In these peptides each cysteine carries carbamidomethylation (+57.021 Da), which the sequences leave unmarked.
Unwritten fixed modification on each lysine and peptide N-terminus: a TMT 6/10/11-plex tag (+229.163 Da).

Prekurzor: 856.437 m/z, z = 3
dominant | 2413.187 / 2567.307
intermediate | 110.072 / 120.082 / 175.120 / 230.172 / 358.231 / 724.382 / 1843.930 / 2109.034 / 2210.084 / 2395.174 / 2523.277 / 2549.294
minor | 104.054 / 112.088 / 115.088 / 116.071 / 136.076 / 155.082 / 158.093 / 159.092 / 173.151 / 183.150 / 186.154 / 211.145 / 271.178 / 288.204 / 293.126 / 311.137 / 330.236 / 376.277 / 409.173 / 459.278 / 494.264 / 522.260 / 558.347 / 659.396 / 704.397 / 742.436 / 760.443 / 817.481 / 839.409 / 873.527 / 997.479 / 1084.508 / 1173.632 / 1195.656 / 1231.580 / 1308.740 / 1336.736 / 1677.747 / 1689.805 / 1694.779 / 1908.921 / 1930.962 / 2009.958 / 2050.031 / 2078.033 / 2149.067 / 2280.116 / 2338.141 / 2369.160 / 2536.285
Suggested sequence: no peptide assigned
Measured neutral mass: 2566.289 Da

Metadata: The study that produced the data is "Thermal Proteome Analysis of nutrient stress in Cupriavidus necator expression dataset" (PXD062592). This sample is of Cupriavidus necator H16 origin. Recorded for this sample: strain: H16; material: cells. The proteins were cleaved with trypsin. Acquired on Q Exactive. Processing: isotope clusters collapsed and converted to charge 1; other peaks left as measured.